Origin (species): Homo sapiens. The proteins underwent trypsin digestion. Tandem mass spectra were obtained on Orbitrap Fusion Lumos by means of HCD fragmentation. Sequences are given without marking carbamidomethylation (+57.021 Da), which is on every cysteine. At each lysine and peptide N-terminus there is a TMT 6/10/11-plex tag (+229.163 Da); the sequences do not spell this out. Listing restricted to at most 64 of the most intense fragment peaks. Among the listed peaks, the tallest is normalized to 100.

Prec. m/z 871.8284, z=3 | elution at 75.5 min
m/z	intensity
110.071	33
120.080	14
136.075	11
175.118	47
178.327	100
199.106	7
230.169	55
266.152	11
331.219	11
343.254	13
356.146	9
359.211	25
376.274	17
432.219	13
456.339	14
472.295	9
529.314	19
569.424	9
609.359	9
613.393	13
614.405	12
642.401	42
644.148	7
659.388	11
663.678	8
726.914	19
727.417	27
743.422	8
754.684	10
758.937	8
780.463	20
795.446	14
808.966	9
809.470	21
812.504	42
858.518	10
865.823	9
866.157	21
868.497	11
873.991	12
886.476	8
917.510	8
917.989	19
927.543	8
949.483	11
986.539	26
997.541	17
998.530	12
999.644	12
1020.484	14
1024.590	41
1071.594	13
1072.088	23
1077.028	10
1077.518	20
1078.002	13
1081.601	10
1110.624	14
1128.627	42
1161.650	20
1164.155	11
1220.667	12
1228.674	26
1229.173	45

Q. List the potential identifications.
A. ELGLPEELVSRHPFPGPGLAIR
Conf.: 0.99

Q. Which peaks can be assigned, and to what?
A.
ion	m/z
H immonium	110.071
F immonium	120.080
y1	175.118
cleaved tag	230.169
a1	331.219
internal PEE	356.146
b1	359.211
b2	472.295
b3	529.314
a4	614.405
b4	642.401
y12++	659.388
b11++	726.914
b11++ isotope	727.417
y14-H2O++	743.422
y8	780.463
b12++	795.446
y15++	808.966
p-H2O+++	865.823
p-NH3+++	866.157
b6	868.497
b14++	917.510
y9	927.543
y18++	986.539
b7	997.541
y10	1024.590
b18++	1071.594
b18++ isotope	1072.088
b8	1110.624
y11	1161.650

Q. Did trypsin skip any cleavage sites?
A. 1 (after R11).

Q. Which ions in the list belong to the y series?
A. y1, y8, y9, y10, y11, y12, y15 and y18.